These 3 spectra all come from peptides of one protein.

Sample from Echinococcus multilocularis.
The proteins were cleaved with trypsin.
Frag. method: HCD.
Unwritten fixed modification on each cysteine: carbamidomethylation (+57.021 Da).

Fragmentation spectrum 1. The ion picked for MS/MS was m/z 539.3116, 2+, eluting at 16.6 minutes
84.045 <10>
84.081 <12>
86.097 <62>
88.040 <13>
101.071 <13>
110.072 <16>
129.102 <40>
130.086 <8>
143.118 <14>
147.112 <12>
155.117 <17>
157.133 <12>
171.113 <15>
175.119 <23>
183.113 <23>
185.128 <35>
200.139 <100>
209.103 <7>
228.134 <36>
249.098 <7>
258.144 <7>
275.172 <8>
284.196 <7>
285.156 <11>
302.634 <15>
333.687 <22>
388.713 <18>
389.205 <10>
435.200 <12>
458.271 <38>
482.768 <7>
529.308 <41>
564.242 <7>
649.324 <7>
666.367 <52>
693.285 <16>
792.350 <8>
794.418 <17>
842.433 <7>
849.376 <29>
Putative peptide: LAVQHAPVSR - 99%
Peak assignments: 175.119 y1; 458.271 y4; 529.308 y5; 666.367 y6; 333.687 y6²⁺; 794.418 y7; 482.768 y9²⁺; 185.128 b2; 284.196 b3; 388.713 y7-H2O²⁺; 389.205 y7-NH3²⁺; 157.133 a2; 143.118 AV-CO internal; 171.113 AV internal; 209.103 HA internal; 84.045 imm. Q-NH3; 86.097 imm. L/I; 101.071 imm. Q; 110.072 imm. H
Probably co-isolated: NLGVEECQK/2 at m/z 538.76, with 147.112 y1; 228.134 b2; 275.172 y2; 285.156 b3; 435.200 y3; 564.242 y4; 693.285 y5; 792.350 y6; 849.376 y7

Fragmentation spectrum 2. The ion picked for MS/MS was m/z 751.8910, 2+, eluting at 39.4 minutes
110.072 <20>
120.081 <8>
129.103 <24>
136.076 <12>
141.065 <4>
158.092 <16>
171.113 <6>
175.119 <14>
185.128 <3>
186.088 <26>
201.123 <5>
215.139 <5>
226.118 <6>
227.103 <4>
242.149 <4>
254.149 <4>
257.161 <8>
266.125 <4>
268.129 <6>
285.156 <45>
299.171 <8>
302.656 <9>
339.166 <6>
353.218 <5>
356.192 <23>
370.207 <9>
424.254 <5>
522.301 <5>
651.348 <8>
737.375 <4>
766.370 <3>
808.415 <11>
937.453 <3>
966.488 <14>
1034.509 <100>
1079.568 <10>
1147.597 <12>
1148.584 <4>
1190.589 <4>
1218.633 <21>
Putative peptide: NAVALPEAFNAVMR - 99%
Peak assignments: 175.119 y1; 737.375 y6; 808.415 y7; 937.453 y8; 1034.509 y9; 1147.597 y10; 1218.633 y11; 186.088 b2; 285.156 b3; 356.192 b4; 268.129 b3-NH3; 339.166 b4-NH3; 158.092 a2; 257.161 a3; 171.113 AV internal; 185.128 AL internal; 227.103 PE internal; 242.149 AVA internal; 120.081 imm. F

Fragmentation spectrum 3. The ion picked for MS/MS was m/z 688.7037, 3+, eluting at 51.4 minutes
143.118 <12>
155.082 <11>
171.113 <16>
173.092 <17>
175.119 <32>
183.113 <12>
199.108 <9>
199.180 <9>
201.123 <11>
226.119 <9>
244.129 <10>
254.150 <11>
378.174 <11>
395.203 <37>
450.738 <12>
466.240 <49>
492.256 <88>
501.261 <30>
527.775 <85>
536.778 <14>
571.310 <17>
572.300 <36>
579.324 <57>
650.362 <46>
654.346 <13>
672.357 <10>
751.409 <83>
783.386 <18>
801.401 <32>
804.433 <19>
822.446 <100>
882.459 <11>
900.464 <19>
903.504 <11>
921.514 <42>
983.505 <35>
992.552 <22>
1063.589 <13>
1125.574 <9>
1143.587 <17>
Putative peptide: TPSTALTEVTAAVATALAGYR - 95%
Peak assignments: 175.119 y1; 395.203 y3; 466.240 y4; 579.324 y5; 650.362 y6; 751.409 y7; 822.446 y8; 921.514 y9; 992.552 y10; 1063.589 y11; 199.108 b2; 571.310 b6; 672.357 b7; 801.401 b8; 900.464 b9; 1143.587 b12; 378.174 y3-NH3; 804.433 y8-H2O; 903.504 y9-H2O; 654.346 b7-H2O; 783.386 b8-H2O; 882.459 b9-H2O; 983.505 b10-H2O; 1125.574 b12-H2O; 171.113 a2; 155.082 TA-H2O internal; 173.092 TA internal; 183.113 VT-H2O internal; 201.123 VT internal; 226.119 TAA-H2O internal; 244.129 TAA internal

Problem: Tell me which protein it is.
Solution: Protein transport protein sec24c (EmuJ_001144800, A0A068YNR7).

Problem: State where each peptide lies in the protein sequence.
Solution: NAVALPEAFNAVMR (636-649), LAVQHAPVSR (749-758), TPSTALTEVTAAVATALAGYR (759-779).

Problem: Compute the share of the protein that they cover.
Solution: 45 of 1001 residues, which is 4%.